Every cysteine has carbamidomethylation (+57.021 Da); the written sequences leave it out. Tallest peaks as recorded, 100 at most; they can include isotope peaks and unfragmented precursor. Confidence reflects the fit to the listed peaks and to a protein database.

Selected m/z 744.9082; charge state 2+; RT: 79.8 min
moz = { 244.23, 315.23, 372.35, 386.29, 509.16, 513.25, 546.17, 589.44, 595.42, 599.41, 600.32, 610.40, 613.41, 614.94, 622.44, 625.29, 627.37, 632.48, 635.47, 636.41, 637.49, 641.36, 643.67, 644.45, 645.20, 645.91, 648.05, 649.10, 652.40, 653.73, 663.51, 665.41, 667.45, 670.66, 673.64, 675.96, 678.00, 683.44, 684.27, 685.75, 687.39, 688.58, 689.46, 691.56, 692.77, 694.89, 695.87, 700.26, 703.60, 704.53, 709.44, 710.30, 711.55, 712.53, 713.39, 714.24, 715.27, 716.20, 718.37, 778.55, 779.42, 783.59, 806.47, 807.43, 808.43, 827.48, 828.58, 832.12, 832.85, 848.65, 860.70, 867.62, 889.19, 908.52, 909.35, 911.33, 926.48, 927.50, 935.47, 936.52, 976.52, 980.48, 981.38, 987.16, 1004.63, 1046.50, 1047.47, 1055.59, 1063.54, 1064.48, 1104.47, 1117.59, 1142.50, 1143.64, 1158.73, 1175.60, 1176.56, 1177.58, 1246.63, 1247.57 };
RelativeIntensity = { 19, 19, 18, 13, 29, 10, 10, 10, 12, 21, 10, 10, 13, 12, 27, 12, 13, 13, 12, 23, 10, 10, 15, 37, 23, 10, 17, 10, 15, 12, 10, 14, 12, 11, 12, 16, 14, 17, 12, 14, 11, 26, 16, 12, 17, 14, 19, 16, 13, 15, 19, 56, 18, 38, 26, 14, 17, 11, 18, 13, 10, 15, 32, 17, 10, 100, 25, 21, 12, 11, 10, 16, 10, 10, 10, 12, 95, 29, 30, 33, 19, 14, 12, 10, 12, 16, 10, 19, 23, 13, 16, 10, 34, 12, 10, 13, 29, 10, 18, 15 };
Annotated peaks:
y4 509.16
y5 622.44
b6 683.44
y6-NH3 718.37
y7 806.47
y7 13C 807.43
y8 935.47
b9 980.48
y9-NH3 1046.50
y9-NH3 13C 1047.47
y9 1063.54
y9 13C 1064.48
b10 1117.59
y10 1176.56
y10 13C 1177.58
Possible peptides:
1) IAQLQEALLHCGK[+8.0142] (0.99)
PTMs: a heavy SILAC label on K13; Theoretical neutral mass: 1487.8010 Da; Error: +0.6 ppm; Share of listed intensity explained: 16%; Cleavages seen: 7 of 12; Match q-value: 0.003; Source protein: Microtubule-actin cross-linking factor 1, isoforms 6/7 (MACF1, O94854); Protein positions: 1463-1475; Precursor neutral mass: 1487.802 Da; Residues whose order the peaks leave open: I1-Q3, A7-L8, C11-K13

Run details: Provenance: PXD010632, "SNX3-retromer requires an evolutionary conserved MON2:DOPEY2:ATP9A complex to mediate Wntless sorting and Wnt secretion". The sample was obtained from Homo sapiens. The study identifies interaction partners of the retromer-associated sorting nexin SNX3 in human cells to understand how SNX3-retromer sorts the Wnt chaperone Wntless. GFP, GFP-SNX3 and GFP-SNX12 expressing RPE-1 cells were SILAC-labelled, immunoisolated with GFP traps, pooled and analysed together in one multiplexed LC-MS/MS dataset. Experimental condition: strain: RPE-1; material: cell lysate; extract: GFP nanotrap immunoprecipitation; silac channels: GFP (light), GFP-SNX3 (medium), GFP-SNX12 (heavy). Digested with trypsin. MS2 spectra: CID, acquired on LTQ Orbitrap Velos. Fragment tolerance: 0.5 m/z.